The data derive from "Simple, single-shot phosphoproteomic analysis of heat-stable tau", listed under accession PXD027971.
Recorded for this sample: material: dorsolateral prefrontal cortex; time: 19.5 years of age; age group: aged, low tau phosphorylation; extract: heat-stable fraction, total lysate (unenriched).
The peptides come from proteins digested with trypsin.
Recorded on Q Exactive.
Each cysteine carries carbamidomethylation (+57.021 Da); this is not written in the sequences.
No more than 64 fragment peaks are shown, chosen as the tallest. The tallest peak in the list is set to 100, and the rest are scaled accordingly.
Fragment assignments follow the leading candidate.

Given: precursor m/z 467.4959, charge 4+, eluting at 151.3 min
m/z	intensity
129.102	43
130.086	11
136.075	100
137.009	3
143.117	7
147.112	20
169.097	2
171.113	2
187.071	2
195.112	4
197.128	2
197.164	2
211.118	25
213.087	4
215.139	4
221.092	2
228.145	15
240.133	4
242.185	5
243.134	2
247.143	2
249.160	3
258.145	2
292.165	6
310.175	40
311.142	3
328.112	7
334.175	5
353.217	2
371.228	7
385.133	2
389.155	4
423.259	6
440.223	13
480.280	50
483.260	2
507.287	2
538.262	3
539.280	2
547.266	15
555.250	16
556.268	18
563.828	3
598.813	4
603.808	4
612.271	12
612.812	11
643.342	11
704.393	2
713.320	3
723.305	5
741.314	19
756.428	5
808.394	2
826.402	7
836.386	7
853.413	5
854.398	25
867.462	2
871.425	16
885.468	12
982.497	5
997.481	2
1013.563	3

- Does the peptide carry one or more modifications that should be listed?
  No modifications to list.

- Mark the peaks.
  147.112 = y(1) +K, 310.175 = y(2) +Y, 423.259 = y(3) +L, 480.280 = y(4) +G, 643.342 = y(5) +Y, 756.428 = y(6) +L, 885.468 = y(7) +E, 1013.563 = y(8) +K, 507.287 = y(8)++, 563.828 = y(9)++ +L, 228.145 = b(2) +AR, 440.223 = b(4) +PD, 555.250 = b(5) +D, 612.271 = b(6) +G, 741.314 = b(7) +E, 854.398 = b(8) +L, 982.497 = b(9) +K, 556.268 = b(10)++ +E, 612.812 = b(11)++ +L, 129.102 = y(1)-H2O, 130.086 = y(1)-NH3, 292.165 = y(2)-H2O, 867.462 = y(7)-H2O, 211.118 = b(2)-NH3, 723.305 = b(7)-H2O, 836.386 = b(8)-H2O, 547.266 = b(10)-H2O++, 603.808 = b(11)-H2O++, 713.320 = a(7), 826.402 = a(8), 143.117 = int GL-CO, 171.113 = int GL, 187.071 = int GE, 213.087 = int PD, 215.139 = int EL-CO, 221.092 = int YG, 240.133 = int KE-H2O, 242.185 = int LK, 243.134 = int EL, 258.145 = int KE, 328.112 = int PDD, 334.175 = int LYG, 353.217 = int ELK-H2O, 371.228 = int ELK, 385.133 = int PDDG, 136.075 = Y immonium

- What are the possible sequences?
  * ARPDDGELKELYGLYK (prob. 0.99)

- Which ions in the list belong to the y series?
  y1, y2, y3, y4, y5, y6, y7, y8 and y9.

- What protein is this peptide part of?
  Protein artemis (DCLRE1C, A0A5F7ZHF4, Macaca mulatta), residues 25 to 40; number of other genes with the same peptide: 2.

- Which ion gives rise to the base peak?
  m/z 136.075 is assigned as Y immonium, that is, the immonium ion of tyrosine.